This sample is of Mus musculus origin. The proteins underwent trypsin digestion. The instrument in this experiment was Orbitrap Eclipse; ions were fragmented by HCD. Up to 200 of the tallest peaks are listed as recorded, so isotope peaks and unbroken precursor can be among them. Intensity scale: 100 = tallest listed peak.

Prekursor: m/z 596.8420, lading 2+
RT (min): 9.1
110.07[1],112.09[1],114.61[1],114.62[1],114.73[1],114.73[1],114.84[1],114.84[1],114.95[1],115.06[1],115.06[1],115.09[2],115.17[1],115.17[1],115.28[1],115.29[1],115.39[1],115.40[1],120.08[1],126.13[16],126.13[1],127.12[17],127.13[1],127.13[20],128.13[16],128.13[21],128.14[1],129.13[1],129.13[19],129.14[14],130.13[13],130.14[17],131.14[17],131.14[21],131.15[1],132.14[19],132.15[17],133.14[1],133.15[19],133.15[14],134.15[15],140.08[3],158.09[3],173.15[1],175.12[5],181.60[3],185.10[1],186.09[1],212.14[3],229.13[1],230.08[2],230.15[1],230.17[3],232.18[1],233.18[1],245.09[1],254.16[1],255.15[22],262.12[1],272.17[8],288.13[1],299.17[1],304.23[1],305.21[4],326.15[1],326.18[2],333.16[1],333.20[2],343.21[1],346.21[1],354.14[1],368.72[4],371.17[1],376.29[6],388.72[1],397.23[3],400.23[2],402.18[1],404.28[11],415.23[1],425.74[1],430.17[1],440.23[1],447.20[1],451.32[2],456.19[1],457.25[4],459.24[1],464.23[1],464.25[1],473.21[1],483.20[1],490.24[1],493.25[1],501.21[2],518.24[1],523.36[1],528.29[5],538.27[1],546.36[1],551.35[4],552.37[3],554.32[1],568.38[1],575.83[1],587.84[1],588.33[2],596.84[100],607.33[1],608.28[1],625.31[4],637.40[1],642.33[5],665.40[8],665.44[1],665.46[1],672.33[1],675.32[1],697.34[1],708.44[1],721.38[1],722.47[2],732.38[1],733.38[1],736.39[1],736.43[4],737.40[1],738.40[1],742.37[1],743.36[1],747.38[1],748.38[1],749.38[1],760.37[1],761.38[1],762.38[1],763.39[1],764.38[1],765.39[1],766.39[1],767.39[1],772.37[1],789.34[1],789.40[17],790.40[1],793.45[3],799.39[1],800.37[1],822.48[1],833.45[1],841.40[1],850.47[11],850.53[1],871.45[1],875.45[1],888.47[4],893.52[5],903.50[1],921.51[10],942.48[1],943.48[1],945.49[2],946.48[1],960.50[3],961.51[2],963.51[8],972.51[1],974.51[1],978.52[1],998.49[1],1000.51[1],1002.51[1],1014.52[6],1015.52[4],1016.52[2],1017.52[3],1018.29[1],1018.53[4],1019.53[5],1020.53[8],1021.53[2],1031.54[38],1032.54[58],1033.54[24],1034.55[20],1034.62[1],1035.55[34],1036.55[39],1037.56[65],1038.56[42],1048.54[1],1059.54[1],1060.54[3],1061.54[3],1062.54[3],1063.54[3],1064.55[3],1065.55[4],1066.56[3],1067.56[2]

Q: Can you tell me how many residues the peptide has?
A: The peptide has 9 residues.

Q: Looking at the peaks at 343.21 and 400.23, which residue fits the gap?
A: Gap of 57.02 observed, consistent with residue mass 57.02 for glycine (G).

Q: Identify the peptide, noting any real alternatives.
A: (+304.21)-VFNAGGAPR
How sure: 99%

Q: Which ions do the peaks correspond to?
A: 112.09 imm. R-NH3, 120.08 imm. F, 126.13 reporter ion, 126.13 reporter ion, 127.12 reporter ion, 127.13 reporter ion, 127.13 reporter ion, 128.13 reporter ion, 128.13 reporter ion, 128.14 reporter ion, 129.13 reporter ion, 129.13 reporter ion, 129.14 reporter ion, 130.13 reporter ion, 130.14 reporter ion, 131.14 reporter ion, 131.14 reporter ion, 131.15 reporter ion, 132.14 reporter ion, 132.15 reporter ion, 133.14 reporter ion, 133.15 reporter ion, 133.15 reporter ion, 134.15 reporter ion, 158.09 y(1)-NH3, 175.12 y(1), 186.09 int AGG, 229.13 y(5)++, 254.16 y(2)-H2O, 255.15 y(2)-NH3, 272.17 y(2), 305.21 tag ion, 326.18 y(3)-NH3, 333.16 int FNA, 343.21 y(3), 376.29 a(1), 400.23 y(4), 404.28 b(1), 440.23 y(5)-NH3, 457.25 y(5), 523.36 a(2), 528.29 y(6), 551.35 b(2), 587.84 p-H2O++, 588.33 p-NH3++, 596.84 p++, 625.31 y(7)-NH3, 637.40 a(3), 642.33 y(7), 665.40 b(3), 708.44 a(4), 736.43 b(4), 772.37 y(8)-NH3, 789.40 y(8), 790.40 y(8) 13C, 793.45 b(5), 822.48 a(6), 833.45 b(6)-NH3, 850.47 b(6), 893.52 a(7), 903.50 b(7)-H2O, 921.51 b(7)

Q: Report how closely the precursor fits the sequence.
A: The deviation from the calculated m/z of 596.8415 is +0.8 ppm.

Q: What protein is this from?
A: Multifunctional protein CAD (Cad, B2RQC6), residues 169 to 177.